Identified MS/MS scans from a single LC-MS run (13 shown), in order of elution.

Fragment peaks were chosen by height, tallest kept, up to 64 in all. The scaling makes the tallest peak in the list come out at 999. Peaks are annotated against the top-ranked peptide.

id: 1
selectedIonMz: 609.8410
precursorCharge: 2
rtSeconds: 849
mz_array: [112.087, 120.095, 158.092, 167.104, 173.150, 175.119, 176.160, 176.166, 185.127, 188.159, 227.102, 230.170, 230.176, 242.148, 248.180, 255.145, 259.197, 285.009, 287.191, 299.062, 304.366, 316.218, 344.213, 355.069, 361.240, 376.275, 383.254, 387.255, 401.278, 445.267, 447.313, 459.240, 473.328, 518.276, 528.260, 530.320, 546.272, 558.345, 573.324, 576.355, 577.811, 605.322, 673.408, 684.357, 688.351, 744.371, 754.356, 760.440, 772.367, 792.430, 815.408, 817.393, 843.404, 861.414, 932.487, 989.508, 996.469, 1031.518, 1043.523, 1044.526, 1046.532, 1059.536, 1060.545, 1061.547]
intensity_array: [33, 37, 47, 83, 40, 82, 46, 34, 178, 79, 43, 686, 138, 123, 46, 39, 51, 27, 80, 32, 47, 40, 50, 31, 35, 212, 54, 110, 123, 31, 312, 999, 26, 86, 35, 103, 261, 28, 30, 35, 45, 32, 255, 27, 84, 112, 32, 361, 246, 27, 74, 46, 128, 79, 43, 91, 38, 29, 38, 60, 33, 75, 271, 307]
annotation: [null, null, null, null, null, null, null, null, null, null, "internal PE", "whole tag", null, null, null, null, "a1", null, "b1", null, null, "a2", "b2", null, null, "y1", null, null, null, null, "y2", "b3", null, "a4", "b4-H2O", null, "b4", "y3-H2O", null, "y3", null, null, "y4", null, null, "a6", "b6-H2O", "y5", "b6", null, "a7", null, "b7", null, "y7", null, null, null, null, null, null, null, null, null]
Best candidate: [+229.1629]-GGDSPEAK[+229.1629]
Chance of being right: 0.99
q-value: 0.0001 | Order not shown by the fragments: none

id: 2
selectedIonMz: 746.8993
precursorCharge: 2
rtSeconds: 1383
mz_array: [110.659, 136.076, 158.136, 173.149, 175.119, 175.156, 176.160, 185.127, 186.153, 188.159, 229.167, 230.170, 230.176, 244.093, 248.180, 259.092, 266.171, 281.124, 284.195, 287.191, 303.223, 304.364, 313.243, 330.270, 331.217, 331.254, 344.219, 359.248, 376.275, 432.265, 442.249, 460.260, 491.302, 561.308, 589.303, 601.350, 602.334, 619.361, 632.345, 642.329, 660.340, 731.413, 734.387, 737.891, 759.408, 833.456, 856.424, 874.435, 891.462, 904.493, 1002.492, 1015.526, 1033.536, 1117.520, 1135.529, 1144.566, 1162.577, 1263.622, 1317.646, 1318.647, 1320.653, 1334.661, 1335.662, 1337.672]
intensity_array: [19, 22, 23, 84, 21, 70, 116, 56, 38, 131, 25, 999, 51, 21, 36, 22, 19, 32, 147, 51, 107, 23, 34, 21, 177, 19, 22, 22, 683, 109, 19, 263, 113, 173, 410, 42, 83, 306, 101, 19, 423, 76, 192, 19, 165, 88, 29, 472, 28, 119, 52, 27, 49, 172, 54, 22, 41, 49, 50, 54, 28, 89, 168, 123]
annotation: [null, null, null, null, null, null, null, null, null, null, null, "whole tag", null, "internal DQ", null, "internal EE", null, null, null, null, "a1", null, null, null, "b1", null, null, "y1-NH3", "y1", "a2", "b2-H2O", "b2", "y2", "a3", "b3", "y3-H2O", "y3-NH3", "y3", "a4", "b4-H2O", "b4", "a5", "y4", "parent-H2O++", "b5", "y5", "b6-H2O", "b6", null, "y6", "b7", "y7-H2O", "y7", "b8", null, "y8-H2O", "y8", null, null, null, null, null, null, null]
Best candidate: [+229.1629]-TEEAVDQDK[+229.1629]
Chance of being right: 0.99
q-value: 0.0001 | Order not shown by the fragments: none

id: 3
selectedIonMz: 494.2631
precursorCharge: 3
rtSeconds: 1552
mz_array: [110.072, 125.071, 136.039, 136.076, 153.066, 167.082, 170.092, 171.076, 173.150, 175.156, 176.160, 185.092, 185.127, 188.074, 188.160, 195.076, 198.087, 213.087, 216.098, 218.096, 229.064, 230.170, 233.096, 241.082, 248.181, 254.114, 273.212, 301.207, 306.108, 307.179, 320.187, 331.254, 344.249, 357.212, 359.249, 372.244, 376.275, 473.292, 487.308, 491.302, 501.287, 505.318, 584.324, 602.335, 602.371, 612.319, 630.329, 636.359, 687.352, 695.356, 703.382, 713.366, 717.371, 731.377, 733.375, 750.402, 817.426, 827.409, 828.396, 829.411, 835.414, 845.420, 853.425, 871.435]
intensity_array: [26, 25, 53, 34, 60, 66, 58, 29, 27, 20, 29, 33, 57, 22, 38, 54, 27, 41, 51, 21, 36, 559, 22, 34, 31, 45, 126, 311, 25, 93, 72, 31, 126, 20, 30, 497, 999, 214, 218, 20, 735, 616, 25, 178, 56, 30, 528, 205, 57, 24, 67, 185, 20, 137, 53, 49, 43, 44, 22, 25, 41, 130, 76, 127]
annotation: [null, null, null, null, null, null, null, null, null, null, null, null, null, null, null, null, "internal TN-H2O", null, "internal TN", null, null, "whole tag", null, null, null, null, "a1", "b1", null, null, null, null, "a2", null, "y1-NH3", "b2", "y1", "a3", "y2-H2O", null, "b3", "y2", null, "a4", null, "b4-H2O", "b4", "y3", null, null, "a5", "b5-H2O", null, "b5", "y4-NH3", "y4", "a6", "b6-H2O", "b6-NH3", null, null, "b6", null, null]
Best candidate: [+229.1629]-AAEETNMEK[+229.1629]
Chance of being right: 0.99
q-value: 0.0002 | Order not shown by the fragments: none

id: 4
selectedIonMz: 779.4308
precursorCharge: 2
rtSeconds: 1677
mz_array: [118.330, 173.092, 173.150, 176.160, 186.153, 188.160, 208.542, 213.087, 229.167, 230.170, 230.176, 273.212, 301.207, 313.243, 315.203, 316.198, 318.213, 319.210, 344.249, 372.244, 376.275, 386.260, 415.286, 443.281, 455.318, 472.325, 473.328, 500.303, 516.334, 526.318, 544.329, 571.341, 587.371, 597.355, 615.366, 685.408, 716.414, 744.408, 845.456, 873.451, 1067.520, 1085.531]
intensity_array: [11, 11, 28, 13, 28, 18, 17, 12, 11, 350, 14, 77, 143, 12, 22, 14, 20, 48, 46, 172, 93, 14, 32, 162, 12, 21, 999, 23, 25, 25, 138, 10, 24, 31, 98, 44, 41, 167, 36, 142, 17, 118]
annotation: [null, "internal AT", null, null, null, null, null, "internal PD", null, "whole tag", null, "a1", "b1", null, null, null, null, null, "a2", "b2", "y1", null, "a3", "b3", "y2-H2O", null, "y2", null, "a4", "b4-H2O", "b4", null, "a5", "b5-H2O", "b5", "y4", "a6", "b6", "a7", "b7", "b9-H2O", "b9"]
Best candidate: [+229.1629]-AAATAEEPDPK[+229.1629]
Chance of being right: 0.99
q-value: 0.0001 | Order not shown by the fragments: P8-D9

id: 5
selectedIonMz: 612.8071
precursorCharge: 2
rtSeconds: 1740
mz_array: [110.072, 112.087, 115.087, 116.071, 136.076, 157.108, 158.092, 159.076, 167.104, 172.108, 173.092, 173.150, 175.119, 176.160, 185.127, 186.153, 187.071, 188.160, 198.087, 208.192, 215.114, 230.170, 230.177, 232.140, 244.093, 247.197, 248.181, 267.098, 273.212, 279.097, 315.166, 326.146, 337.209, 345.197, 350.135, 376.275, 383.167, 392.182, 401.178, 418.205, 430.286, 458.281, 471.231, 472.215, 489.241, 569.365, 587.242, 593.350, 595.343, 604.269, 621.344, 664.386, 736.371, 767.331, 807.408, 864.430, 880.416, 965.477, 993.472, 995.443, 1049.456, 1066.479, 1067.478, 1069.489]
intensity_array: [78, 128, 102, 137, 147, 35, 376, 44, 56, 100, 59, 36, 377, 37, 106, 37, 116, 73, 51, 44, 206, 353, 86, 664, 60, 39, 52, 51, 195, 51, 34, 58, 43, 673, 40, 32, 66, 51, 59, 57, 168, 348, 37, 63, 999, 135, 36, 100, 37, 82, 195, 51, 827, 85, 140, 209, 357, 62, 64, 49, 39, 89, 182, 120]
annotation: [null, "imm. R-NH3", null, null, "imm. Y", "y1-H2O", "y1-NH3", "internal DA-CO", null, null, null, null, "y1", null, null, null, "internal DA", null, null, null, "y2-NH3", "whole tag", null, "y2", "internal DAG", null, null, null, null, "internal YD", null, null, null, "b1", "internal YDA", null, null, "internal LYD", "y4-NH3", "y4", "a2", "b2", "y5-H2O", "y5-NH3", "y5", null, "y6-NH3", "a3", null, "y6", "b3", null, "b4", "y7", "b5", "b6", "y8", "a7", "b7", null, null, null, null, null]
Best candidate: [+229.1629]-DLYDAGEGR
Chance of being right: 0.99
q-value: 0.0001 | Order not shown by the fragments: none

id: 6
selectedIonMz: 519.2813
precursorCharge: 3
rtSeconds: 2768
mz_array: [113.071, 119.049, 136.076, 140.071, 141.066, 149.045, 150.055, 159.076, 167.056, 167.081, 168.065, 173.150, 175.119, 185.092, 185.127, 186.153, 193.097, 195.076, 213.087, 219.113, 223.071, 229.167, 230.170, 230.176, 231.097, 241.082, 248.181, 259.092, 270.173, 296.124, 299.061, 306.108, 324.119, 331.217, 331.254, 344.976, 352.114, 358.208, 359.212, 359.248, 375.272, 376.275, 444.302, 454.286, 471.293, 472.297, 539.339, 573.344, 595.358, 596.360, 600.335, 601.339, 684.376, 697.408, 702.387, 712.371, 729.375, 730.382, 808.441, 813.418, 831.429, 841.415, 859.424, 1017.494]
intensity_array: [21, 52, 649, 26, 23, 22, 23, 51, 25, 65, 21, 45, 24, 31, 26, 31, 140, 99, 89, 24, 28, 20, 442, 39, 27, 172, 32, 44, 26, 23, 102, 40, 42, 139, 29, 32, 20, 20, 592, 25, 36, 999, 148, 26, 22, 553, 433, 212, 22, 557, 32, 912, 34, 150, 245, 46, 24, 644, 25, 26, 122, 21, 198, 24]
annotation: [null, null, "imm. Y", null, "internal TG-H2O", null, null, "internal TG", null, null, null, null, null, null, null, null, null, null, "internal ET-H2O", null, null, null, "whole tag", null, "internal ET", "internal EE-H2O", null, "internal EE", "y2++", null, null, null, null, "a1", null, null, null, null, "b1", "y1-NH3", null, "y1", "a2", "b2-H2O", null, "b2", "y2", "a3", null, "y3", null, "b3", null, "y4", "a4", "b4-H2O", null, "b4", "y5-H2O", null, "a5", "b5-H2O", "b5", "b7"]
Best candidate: [+229.1629]-ELEEETGYK[+229.1629]
Chance of being right: 0.99
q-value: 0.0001 | Order not shown by the fragments: none

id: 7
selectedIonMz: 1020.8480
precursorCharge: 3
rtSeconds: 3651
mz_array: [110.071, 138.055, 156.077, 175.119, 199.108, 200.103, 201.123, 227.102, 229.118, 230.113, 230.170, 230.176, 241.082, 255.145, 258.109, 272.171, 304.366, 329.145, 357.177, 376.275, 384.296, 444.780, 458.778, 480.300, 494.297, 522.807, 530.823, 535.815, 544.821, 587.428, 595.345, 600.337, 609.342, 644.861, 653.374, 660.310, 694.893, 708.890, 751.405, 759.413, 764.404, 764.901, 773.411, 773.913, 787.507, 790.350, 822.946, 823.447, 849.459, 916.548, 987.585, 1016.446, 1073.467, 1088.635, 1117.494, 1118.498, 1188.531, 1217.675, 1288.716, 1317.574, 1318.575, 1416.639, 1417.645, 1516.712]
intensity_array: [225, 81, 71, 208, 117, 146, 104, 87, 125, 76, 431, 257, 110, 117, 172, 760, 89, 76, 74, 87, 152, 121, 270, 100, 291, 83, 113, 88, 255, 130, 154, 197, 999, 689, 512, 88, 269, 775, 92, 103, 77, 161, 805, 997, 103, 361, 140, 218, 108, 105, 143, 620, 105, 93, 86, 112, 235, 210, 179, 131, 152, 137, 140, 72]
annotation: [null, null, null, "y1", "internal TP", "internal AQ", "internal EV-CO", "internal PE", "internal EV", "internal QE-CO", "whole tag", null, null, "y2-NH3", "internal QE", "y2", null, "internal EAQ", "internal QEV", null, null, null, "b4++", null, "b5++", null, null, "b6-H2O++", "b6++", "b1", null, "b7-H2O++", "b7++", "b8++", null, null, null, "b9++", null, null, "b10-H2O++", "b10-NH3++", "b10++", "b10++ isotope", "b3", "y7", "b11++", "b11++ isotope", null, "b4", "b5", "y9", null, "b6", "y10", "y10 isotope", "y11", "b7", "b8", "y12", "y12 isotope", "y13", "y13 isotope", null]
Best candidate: [+229.1629]-K[+229.1629]AEEATEAQEVVEATPEGAC[+57.0215]TEPR
Chance of being right: 0.99
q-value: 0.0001 | Order not shown by the fragments: A2-E3, P16-E17, G18-E22

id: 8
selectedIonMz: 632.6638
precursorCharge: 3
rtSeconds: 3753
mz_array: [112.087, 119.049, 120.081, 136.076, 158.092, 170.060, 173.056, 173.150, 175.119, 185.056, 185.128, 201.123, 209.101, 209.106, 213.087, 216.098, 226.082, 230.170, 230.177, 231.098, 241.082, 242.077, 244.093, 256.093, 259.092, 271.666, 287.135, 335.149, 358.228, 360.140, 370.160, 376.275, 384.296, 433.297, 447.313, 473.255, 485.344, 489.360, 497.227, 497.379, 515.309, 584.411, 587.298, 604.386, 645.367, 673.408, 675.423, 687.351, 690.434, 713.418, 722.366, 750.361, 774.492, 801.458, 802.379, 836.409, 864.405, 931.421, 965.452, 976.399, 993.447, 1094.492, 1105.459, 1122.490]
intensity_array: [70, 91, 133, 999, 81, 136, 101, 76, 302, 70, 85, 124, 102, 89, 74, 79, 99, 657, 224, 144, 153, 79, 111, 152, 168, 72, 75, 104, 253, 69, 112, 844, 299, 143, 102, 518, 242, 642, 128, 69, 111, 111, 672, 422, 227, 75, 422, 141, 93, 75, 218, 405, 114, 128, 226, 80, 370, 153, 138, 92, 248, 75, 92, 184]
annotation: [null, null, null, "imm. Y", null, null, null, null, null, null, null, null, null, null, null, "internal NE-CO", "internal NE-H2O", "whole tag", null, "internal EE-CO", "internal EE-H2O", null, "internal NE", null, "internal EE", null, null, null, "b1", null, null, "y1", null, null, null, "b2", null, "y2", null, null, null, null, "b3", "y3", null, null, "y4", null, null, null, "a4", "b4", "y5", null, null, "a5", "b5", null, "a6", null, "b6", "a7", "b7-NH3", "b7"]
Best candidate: [+229.1629]-QDNYNEEVADLK[+229.1629]
Chance of being right: 0.99
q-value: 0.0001 | Order not shown by the fragments: none

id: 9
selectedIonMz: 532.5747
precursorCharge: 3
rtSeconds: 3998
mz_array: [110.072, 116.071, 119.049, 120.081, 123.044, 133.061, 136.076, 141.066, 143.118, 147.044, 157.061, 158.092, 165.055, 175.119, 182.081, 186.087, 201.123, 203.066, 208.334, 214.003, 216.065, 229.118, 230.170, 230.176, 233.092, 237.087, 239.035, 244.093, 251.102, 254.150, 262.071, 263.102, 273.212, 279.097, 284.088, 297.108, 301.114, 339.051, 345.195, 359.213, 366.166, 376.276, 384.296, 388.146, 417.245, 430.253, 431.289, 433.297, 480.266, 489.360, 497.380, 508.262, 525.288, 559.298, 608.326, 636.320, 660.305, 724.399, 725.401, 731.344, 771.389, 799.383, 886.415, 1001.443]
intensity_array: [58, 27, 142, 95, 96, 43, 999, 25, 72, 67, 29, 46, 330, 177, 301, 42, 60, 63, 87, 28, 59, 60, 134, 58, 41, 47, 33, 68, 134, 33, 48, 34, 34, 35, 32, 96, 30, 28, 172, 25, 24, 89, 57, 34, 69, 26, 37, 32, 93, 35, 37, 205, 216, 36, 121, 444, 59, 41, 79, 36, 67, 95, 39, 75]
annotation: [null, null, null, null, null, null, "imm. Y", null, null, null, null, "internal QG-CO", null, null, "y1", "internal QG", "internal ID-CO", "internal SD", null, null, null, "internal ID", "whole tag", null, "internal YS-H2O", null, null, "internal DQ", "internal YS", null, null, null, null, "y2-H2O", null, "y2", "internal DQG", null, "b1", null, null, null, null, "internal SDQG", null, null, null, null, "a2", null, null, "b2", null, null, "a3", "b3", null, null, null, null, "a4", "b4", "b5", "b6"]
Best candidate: [+229.1629]-DYQYSDQGIDY
Chance of being right: 0.99
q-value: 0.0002 | Order not shown by the fragments: Q7-I9

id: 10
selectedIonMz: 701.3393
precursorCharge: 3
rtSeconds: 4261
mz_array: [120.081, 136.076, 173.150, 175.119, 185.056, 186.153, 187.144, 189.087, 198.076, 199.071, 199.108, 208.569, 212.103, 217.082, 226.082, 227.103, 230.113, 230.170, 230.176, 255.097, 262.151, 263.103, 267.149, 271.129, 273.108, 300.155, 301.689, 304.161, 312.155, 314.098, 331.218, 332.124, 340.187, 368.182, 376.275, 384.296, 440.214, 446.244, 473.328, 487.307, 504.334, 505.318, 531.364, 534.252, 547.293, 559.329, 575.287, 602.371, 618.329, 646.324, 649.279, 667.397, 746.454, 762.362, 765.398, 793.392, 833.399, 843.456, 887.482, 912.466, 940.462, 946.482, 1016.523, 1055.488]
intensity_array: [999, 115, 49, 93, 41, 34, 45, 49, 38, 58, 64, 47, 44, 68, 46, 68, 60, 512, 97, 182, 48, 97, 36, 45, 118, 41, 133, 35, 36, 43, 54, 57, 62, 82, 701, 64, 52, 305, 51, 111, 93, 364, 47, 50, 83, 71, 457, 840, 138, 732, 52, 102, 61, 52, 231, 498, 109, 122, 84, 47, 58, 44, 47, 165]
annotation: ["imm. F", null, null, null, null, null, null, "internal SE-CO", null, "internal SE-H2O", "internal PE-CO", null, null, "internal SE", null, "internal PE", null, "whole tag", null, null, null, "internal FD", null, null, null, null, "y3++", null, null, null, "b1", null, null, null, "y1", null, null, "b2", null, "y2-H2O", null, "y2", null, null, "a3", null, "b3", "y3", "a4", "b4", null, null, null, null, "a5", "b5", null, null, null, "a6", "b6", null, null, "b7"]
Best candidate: [+229.1629]-TDEAFFDSENDPEK[+229.1629]
Chance of being right: 0.99
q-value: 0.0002 | Order not shown by the fragments: S8-D11

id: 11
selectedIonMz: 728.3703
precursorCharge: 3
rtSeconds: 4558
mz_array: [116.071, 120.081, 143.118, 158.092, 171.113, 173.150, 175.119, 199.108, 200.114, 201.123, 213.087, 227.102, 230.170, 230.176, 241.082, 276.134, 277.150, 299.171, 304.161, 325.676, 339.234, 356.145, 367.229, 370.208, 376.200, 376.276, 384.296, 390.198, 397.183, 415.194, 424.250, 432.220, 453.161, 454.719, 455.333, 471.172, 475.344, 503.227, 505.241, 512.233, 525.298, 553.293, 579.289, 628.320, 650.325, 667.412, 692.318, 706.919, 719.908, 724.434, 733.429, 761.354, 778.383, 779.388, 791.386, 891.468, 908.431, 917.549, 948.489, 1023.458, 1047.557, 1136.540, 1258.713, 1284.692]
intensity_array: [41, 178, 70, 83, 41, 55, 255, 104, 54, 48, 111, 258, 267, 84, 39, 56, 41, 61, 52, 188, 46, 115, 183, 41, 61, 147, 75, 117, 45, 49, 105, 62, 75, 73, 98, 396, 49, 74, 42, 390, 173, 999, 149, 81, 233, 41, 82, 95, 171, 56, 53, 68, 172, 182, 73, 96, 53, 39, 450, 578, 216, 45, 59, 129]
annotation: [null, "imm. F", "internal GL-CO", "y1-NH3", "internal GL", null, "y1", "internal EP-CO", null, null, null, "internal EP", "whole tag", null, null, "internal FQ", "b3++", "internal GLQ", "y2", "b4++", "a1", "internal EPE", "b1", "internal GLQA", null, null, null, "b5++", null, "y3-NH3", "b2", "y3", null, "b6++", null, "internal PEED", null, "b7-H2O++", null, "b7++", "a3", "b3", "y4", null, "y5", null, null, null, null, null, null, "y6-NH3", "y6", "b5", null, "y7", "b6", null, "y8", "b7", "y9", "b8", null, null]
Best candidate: [+229.1629]-HGEPEEDIVGLQAFQER
Chance of being right: 0.99
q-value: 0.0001 | Order not shown by the fragments: none

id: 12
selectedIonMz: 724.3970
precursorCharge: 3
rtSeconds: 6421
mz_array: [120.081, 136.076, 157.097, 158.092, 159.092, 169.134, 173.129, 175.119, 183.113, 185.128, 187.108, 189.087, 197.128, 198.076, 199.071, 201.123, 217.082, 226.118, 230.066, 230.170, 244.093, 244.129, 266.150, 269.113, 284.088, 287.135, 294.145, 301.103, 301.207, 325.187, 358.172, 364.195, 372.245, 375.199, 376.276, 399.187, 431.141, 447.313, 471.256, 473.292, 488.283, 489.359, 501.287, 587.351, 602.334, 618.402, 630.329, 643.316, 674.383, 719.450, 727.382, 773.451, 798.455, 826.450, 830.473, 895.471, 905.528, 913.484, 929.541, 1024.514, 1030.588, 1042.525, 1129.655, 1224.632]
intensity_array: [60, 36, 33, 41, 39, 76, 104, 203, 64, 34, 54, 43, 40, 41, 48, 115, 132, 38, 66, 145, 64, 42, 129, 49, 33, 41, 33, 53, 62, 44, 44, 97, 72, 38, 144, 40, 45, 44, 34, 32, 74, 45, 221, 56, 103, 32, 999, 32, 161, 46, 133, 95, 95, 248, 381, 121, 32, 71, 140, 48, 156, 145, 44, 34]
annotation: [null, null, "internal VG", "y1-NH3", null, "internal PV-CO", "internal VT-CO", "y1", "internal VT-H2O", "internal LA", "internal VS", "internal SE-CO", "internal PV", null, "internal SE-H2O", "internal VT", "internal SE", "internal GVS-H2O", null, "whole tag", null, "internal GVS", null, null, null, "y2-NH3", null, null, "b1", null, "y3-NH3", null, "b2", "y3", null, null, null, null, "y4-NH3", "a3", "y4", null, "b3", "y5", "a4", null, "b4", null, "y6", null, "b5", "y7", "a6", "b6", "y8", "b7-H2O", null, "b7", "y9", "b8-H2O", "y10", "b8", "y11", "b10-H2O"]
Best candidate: [+229.1629]-AAEEPVSEVTVGVSVLAER
Chance of being right: 0.99
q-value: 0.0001 | Order not shown by the fragments: A17-E18

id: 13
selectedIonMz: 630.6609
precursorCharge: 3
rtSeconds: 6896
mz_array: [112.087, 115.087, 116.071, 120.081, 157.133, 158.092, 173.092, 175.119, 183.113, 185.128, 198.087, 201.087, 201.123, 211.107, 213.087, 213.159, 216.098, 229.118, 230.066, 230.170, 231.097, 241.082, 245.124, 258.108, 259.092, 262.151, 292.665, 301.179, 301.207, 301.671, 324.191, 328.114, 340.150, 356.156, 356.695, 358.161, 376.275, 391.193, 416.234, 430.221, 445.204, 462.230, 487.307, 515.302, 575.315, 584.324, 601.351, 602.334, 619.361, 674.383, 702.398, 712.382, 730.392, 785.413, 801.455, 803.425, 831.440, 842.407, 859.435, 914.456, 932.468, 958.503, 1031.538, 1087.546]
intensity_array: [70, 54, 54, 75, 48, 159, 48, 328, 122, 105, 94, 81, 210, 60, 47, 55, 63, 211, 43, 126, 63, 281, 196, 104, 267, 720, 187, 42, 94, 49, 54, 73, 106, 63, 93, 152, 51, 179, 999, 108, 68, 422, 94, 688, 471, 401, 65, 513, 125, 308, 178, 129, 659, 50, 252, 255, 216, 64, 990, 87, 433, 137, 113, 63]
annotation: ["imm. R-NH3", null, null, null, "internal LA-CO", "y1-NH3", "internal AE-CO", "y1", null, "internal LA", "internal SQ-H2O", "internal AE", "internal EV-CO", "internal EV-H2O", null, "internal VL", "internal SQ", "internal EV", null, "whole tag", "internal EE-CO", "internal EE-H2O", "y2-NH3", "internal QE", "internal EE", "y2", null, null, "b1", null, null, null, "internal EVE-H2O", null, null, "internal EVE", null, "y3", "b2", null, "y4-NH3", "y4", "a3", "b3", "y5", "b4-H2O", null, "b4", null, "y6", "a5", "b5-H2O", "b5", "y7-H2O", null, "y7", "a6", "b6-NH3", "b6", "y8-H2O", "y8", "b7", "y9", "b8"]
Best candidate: [+229.1629]-ADVSQEVEEVLAESR
Chance of being right: 0.99
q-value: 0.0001 | Order not shown by the fragments: none

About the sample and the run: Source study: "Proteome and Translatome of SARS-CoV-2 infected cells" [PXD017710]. The sample was obtained from Homo sapiens. Digestion protease: trypsin. Instrument used: Q Exactive HF. Fragmentation used: HCD.